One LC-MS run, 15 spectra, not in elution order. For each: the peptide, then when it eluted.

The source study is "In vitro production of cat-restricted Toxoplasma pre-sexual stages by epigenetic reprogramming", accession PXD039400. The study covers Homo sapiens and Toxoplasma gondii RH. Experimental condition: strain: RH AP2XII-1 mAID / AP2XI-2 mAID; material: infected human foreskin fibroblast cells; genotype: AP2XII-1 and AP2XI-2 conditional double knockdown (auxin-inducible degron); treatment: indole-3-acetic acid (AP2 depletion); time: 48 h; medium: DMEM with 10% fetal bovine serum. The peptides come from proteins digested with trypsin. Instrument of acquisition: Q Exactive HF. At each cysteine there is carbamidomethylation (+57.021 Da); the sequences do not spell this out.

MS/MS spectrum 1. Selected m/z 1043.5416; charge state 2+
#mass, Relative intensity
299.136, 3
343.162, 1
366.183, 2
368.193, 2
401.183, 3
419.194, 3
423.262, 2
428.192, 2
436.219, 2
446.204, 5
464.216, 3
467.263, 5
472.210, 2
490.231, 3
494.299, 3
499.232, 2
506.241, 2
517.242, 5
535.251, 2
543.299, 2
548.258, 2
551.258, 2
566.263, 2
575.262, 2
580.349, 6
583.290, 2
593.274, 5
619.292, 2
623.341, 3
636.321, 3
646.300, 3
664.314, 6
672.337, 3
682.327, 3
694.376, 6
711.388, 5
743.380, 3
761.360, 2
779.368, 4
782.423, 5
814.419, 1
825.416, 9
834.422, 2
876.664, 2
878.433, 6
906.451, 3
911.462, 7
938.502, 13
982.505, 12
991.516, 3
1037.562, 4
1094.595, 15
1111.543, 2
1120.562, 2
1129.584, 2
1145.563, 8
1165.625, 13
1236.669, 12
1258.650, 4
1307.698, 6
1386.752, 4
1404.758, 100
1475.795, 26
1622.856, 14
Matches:
1. TGSAFFAPAAAGVLMAEAYLK: 0.99
Peak labels:
  299.136 b4-H2O
  366.183 internal-AFF
  368.193 internal-PAAAG
  423.262 y3
  436.219 a5
  446.204 b5-H2O
  464.216 b5
  467.263 internal-PAAAGV
  494.299 y4
  593.274 b6-H2O
  623.341 y5
  664.314 b7-H2O
  682.327 b7
  694.376 y6
  761.360 b8-H2O
  779.368 b8
  825.416 y7
  938.502 y8
  1037.562 y9
  1094.595 y10
  1165.625 y11
  1236.669 y12
  1307.698 y13
  1386.752 y14-H2O
  1404.758 y14
  1475.795 y15
  1622.856 y16
RT (min): 358.1

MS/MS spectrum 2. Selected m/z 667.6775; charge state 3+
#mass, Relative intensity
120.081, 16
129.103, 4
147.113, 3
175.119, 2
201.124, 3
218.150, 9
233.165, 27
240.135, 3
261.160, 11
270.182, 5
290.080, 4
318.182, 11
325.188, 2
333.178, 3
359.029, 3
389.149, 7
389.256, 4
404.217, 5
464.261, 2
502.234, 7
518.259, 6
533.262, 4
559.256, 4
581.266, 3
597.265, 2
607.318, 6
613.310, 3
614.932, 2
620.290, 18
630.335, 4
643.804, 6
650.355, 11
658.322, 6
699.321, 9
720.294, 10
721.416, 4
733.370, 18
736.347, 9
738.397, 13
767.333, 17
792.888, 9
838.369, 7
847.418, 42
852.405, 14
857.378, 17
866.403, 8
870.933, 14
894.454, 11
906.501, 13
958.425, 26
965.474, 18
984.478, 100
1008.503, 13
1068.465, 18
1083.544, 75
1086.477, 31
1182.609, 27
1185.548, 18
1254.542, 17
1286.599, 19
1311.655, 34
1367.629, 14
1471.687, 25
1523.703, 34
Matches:
1. FLGVLCEVVHNLSEADAK: 0.99
Peak labels:
  120.081 immonium F
  129.103 y1-H2O
  147.113 y1
  201.124 y2-NH3
  218.150 y2
  233.165 a2
  261.160 b2
  270.182 internal-LGV
  290.080 internal-CE
  318.182 b3
  333.178 y3
  389.149 internal-CEV
  404.217 y4
  464.261 internal-VHNL
  502.234 internal-VLCE
  533.262 y5
  620.290 y6
  733.370 y7
  736.347 y13²⁺
  792.888 y14²⁺
  847.418 y8
  870.933 y16²⁺
  984.478 y9
  1083.544 y10
  1182.609 y11
  1311.655 y12
  1471.687 y13
Likely interfering peptide: EKQPAALVSLVLQTVQTHSDDEVR (4+), giving y1 175.119, y4 518.259, y7 857.378, y8 958.425, y9 1086.477, y10 1185.548, y11 1286.599
RT (min): 294.7

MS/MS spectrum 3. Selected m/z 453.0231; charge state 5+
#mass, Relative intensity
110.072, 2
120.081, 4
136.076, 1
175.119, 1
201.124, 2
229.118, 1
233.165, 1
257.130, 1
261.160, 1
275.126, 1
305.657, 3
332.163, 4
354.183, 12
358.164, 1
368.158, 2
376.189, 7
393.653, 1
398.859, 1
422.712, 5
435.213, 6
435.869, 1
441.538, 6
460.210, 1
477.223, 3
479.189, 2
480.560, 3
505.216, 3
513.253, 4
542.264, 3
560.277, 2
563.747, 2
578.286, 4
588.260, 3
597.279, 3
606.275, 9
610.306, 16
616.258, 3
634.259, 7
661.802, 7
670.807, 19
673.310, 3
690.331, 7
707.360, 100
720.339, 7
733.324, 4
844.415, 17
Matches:
1. TTFLDMLVEETHHPPHNSR: 0.99
Peak labels:
  110.072 immonium H
  120.081 immonium F
  175.119 y1
  201.124 internal-LD-CO
  229.118 internal-LD
  233.165 internal-FL-CO
  257.130 y4²⁺
  261.160 internal-FL
  275.126 internal-HH
  305.657 y5²⁺
  332.163 b3-H2O
  354.183 y6²⁺
  358.164 internal-VEE
  368.158 internal-ETH
  376.189 y3
  422.712 y7²⁺
  480.560 y12³⁺
  505.216 internal-ETHH
  513.253 y4
  560.277 b5-H2O
  578.286 b5
  597.279 y10-H2O²⁺
  610.306 y5
  661.802 y11-H2O²⁺
  670.807 y11²⁺
  690.331 y6-NH3
  707.360 y6
  720.339 y12²⁺
  844.415 y7
RT (min): 214.9

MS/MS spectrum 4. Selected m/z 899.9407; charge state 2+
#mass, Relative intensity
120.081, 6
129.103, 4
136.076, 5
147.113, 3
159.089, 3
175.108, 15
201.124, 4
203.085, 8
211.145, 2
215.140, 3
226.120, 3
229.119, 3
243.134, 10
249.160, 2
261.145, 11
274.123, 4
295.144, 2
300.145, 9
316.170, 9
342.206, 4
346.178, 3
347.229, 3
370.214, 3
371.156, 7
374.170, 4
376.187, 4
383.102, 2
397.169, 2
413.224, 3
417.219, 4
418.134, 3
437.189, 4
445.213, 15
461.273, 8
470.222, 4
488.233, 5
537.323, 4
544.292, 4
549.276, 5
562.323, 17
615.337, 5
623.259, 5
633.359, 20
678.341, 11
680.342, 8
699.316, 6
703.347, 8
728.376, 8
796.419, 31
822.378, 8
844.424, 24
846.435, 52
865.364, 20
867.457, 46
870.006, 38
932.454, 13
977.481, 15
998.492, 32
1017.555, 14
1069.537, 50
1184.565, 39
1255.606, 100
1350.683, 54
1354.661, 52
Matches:
1. AMLEVADAMAYATNSLK: 0.99
Peak labels:
  129.103 y1-H2O
  136.076 immonium Y
  147.113 y1
  201.124 internal-SL
  203.085 b2
  215.140 internal-LE-CO
  229.119 internal-EV
  243.134 internal-LE
  274.123 internal-AMA
  316.170 b3
  342.206 internal-LEV
  347.229 y3
  374.170 internal-ATNS
  417.219 a4
  437.189 internal-AMAY
  445.213 b4
  461.273 y4
  562.323 y5
  633.359 y6
  796.419 y7
  867.457 y8
  998.492 y9
  1069.537 y10
  1184.565 y11
  1255.606 y12
  1354.661 y13
RT (min): 244.5

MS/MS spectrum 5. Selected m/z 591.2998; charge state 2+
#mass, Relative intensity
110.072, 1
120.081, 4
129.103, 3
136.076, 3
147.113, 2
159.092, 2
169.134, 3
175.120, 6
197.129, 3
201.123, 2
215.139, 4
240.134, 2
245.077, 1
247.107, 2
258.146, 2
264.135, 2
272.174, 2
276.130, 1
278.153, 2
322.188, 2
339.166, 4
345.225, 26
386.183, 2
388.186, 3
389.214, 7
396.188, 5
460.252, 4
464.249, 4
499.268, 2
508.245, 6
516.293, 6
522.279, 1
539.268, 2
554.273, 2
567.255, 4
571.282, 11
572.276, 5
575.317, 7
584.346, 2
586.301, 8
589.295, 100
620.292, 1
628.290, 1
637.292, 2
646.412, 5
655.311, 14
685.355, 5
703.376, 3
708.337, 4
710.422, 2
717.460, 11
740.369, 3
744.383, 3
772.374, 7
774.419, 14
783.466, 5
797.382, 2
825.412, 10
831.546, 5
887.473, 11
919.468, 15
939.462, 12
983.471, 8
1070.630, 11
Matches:
1. ELNGLFTEMK: 0.99
Peak labels:
  120.081 immonium F
  129.103 y1-H2O
  147.113 y1
  215.139 a2
  278.153 y2
  339.166 b3-H2O
  396.188 b4-H2O
  508.245 y4
  637.292 y5-H2O
  655.311 y5
  825.412 y7
  939.462 y8
RT (min): 133.5

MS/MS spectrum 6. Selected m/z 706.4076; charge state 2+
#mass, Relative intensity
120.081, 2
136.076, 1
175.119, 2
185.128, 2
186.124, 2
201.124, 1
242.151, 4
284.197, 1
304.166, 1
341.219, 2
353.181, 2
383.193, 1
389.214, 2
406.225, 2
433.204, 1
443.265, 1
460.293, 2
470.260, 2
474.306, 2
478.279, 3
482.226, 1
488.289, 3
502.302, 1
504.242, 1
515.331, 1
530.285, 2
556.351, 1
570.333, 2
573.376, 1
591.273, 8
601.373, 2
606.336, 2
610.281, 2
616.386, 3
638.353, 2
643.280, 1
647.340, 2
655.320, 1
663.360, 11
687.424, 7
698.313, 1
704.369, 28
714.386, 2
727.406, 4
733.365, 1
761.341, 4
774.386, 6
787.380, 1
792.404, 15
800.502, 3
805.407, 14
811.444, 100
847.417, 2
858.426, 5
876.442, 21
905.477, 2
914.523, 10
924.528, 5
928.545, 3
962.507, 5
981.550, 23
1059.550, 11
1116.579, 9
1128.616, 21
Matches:
1. ALVFGLPGSPQAVR: 0.99
Peak labels:
  120.081 immonium F
  175.119 y1
  185.128 b2
  284.197 b3
  304.166 internal-VFG
  406.225 y8²⁺
  460.293 a5
  488.289 b5
  570.333 y5
  573.376 a6
  601.373 b6
  714.386 y7
  811.444 y8
  924.528 y9
  981.550 y10
  1128.616 y11
RT (min): 162.0

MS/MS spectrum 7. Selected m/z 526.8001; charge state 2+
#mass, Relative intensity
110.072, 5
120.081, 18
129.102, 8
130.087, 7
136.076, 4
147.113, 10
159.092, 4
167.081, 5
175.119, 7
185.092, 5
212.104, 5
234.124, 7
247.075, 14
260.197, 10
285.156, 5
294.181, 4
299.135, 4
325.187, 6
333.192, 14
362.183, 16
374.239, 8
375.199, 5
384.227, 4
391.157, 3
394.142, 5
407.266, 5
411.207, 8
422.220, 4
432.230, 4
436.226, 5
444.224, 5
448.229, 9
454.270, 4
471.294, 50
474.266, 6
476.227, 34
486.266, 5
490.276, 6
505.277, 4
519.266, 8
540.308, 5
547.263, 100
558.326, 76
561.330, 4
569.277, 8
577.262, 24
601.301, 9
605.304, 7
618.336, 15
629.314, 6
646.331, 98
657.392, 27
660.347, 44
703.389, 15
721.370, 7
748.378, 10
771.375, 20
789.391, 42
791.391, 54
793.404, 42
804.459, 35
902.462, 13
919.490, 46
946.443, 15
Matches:
1. (pyro)-QLHNAVFIK: 0.99
Peak labels:
  110.072 immonium H
  120.081 immonium F
  129.102 y1-H2O
  130.087 y1-NH3
  147.113 y1
  260.197 y2
  285.156 internal-NAV
  362.183 b3
  407.266 y3
  448.229 a4
  476.227 b4
  519.266 a5
  547.263 b5
  618.336 a6
  646.331 b6
  793.404 b7
RT (min): 86.4

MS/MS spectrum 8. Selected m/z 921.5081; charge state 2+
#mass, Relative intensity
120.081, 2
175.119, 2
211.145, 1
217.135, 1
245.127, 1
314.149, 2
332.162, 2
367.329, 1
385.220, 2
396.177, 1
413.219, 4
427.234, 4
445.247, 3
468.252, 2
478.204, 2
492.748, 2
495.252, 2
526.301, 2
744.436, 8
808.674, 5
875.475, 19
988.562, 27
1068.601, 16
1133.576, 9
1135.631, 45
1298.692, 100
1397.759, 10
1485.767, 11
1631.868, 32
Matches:
1. LPFSVYFLMAQGILSR: 0.99
Peak labels:
  120.081 immonium F
  175.119 y1
  211.145 b2
  245.127 y2-NH3
  314.149 internal-PFS-H2O
  332.162 internal-PFS
  427.234 b4-H2O
  445.247 b4
  526.301 b5-H2O
  744.436 y7
  875.475 y8
  988.562 y9
  1135.631 y10
  1298.692 y11
  1397.759 y12
  1631.868 y14
RT (min): 372.3

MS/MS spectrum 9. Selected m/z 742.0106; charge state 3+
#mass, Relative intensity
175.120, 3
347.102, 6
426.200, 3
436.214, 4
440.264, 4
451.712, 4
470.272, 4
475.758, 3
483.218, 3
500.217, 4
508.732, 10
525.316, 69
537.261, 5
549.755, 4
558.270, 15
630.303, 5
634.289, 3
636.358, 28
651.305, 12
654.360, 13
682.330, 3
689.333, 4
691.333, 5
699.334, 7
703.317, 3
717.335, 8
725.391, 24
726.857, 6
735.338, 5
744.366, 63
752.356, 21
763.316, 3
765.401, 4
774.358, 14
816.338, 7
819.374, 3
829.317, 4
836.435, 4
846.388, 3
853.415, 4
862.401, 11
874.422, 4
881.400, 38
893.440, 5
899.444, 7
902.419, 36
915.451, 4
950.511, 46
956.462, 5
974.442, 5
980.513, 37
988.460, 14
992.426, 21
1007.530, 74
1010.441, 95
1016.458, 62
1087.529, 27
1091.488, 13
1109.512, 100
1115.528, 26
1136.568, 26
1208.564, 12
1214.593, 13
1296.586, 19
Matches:
1. LRAECSGQNVVEETNTSSSR: 0.90
Peak labels:
  175.120 y1
  436.214 y4
  451.712 b8²⁺
  470.272 b4
  500.217 b9-NH3²⁺
  508.732 b9²⁺
  537.261 y5
  549.755 b10-NH3²⁺
  558.270 b10²⁺
  630.303 b5
  634.289 y6-NH3
  651.305 y6
  699.334 b6-H2O
  717.335 b6
  735.338 y7-NH3
  752.356 y7
  774.358 b7
  874.422 a8
  881.400 y8
  902.419 b8
  988.460 a9
  992.426 y9-H2O
  1010.441 y9
  1016.458 b9
  1087.529 a10
  1091.488 y10-H2O
  1109.512 y10
  1115.528 b10
  1208.564 y11
  1214.593 b11
RT (min): 48.4

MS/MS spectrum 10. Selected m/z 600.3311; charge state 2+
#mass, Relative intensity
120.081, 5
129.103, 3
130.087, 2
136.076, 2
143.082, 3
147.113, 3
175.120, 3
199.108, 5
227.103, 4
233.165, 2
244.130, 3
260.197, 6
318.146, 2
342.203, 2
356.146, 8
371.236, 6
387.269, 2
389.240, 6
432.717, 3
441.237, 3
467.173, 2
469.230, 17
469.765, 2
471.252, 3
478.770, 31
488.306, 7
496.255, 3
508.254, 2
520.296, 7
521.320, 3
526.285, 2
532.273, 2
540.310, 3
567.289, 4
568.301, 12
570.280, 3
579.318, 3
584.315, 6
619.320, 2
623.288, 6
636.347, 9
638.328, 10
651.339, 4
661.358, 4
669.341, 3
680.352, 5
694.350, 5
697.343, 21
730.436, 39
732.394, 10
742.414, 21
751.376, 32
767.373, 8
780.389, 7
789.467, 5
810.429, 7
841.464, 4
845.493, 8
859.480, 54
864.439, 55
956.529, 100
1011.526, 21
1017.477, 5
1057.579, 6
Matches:
1. AATPEELVELK: 0.99
Peak labels:
  129.103 y1-H2O
  130.087 y1-NH3
  143.082 b2
  147.113 y1
  199.108 internal-TP
  227.103 internal-PE
  244.130 b3
  260.197 y2
  342.203 internal-ELV
  356.146 internal-PEE
  389.240 y3
  469.230 internal-PEEL
  469.765 y8-H2O²⁺
  478.770 y8²⁺
  488.306 y4
  568.301 internal-PEELV
  697.343 internal-PEELVE
  730.436 y6
  841.464 y7-H2O
  859.480 y7
  956.529 y8
  1057.579 y9
RT (min): 99.0

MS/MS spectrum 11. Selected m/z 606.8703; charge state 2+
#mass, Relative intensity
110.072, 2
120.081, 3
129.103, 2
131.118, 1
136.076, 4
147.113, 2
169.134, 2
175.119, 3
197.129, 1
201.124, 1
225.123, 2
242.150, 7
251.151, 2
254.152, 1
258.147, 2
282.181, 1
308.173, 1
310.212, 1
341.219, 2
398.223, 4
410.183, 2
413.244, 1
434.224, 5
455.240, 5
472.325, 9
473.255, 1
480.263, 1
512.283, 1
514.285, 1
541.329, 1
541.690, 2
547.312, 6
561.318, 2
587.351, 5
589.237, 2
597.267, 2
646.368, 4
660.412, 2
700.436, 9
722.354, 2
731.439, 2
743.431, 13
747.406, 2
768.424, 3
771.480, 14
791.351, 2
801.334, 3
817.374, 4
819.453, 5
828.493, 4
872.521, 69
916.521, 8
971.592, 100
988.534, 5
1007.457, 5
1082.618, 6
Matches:
1. LQVTALDLIAR: 0.99
Peak labels:
  175.119 y1
  201.124 internal-VT
  225.123 b2-NH3
  242.150 b2
  341.219 b3
  472.325 y4
  587.351 y5
  700.436 y6
  771.480 y7
  872.521 y8
  971.592 y9
  1082.618 y10-NH3
RT (min): 186.9

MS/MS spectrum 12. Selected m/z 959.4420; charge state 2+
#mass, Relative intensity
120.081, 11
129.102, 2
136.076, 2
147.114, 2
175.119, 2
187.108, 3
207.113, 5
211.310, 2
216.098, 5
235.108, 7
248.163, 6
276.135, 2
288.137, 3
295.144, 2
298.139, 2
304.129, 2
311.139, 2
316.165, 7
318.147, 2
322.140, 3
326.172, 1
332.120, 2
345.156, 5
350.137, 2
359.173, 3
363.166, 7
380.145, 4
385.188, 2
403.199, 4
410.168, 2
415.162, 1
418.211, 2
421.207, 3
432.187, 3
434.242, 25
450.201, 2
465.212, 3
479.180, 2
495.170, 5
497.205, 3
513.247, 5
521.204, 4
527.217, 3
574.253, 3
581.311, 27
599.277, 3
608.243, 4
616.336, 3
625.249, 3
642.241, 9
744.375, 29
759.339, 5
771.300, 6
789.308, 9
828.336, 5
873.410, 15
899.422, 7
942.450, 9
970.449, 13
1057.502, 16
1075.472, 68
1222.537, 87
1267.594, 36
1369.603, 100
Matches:
1. VSFSQFFDSEYFWTK: 0.99
Peak labels:
  120.081 immonium F
  129.102 y1-H2O
  136.076 immonium Y
  147.114 y1
  187.108 b2
  207.113 internal-SF-CO
  216.098 internal-SQ
  235.108 internal-SF
  248.163 y2
  276.135 internal-QF
  288.137 internal-WT
  295.144 internal-FF
  304.129 internal-SFS-H2O
  311.139 internal-YF
  316.165 b3-H2O
  322.140 internal-SFS
  345.156 internal-FSQ-H2O
  350.137 internal-FDS
  363.166 internal-FSQ
  380.145 internal-SEY
  403.199 b4-H2O
  421.207 b4
  434.242 y3
  450.201 internal-SFSQ
  479.180 internal-FDSE
  495.170 internal-DSEY
  497.205 internal-FFDS
  527.217 internal-SEYF
  581.311 y4
  744.375 y5
  873.410 y6
  942.450 y7-H2O
  1075.472 y8
  1222.537 y9
  1369.603 y10
RT (min): 301.8

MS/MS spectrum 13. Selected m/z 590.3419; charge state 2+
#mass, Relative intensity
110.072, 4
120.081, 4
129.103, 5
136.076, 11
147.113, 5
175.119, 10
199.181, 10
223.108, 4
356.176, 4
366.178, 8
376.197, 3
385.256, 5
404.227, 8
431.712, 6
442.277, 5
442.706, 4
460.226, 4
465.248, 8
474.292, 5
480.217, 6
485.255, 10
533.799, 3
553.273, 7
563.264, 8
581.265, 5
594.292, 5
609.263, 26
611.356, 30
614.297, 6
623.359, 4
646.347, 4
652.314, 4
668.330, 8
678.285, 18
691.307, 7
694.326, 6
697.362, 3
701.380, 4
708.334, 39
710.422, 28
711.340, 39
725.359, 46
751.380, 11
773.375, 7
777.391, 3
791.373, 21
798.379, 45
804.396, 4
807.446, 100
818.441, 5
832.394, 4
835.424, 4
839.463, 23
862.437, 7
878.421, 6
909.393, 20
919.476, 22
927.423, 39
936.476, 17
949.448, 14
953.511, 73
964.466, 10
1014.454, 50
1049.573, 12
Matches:
1. LLNEVHEVVK: 0.99
Peak labels:
  110.072 immonium H
  129.103 y1-H2O
  147.113 y1
  199.181 a2
  366.178 internal-EVH
  465.248 internal-VHEV
  474.292 y4
  480.217 internal-NEVH
  533.799 y9²⁺
  611.356 y5
  710.422 y6
  835.424 b7
  839.463 y7
  936.476 y8-NH3
  953.511 y8
  1049.573 y9-NH3
RT (min): 57.9

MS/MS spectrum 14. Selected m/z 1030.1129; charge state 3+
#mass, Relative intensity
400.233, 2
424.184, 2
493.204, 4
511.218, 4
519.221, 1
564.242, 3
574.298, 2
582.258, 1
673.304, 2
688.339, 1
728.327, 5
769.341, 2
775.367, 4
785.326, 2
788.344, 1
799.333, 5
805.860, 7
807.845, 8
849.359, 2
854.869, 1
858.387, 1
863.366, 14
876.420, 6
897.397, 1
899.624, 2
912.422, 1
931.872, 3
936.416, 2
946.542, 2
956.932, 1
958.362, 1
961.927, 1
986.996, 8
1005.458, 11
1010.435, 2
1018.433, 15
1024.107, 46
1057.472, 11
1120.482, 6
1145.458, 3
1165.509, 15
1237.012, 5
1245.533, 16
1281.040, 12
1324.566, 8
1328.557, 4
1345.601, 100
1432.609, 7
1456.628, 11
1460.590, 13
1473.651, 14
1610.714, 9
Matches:
1. QPTNSACSESSESLHQPQDETSNSSPAGR: 0.99
Peak labels:
  400.233 y4
  424.184 b4-NH3
  511.218 b5-NH3
  574.298 y6
  582.258 b6-NH3
  673.304 y13²⁺
  688.339 y7
  728.327 y14-H2O²⁺
  775.367 y8
  799.333 b15-H2O²⁺
  805.860 y15²⁺
  863.366 b16-H2O²⁺
  876.420 y9
  897.397 y17-NH3²⁺
  958.362 b9-NH3
  961.927 y18-NH3²⁺
  1005.458 y10
  1024.107 precursor-H2O³⁺
  1057.472 y20²⁺
  1120.482 y11
  1165.509 y22²⁺
  1237.012 y23-NH3²⁺
  1245.533 y23²⁺
  1281.040 y24²⁺
  1324.566 y25²⁺
  1328.557 y13-NH3
  1345.601 y13
  1456.628 y14-NH3
  1460.590 b14-H2O
  1473.651 y14
  1610.714 y15
RT (min): 46.5

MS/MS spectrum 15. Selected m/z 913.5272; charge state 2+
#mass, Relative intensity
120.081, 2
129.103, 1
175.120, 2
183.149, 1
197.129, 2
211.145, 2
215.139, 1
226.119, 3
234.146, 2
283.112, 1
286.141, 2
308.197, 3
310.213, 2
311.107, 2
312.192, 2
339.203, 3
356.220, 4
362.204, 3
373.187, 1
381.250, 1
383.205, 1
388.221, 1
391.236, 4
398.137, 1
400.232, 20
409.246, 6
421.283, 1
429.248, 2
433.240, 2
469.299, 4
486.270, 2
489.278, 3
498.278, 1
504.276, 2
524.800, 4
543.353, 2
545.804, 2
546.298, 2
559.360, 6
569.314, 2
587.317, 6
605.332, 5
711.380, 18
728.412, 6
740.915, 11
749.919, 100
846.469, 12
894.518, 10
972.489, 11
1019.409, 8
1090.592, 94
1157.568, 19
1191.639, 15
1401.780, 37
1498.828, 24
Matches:
1. ITLPPLTPFGALTAAGASK: 0.99
Peak labels:
  120.081 immonium F
  129.103 y1-H2O
  183.149 internal-LP-CO
  197.129 b2-H2O
  211.145 internal-LP
  215.139 b2
  234.146 y2
  308.197 internal-LPP
  310.213 b3-H2O
  312.192 internal-TLP
  362.204 y4
  373.187 internal-PFGA
  409.246 internal-TLPP
  421.283 internal-LPPL
  433.240 y5
  486.270 y6-H2O
  504.276 y6
  545.804 y12²⁺
  587.317 y7-H2O
  605.332 y7
  740.915 y16-H2O²⁺
  749.919 y16²⁺
  846.469 y10
  1090.592 y12
  1191.639 y13
  1401.780 y15
  1498.828 y16
Likely interfering peptide: M(ox)YSYVTEELPQLINANFPVDPQR (3+), giving y1 175.120, b2 311.107, b3 398.137, y3 400.232, y6 711.380, y8 972.489, b8 1019.409, y10 1157.568
RT (min): 271.9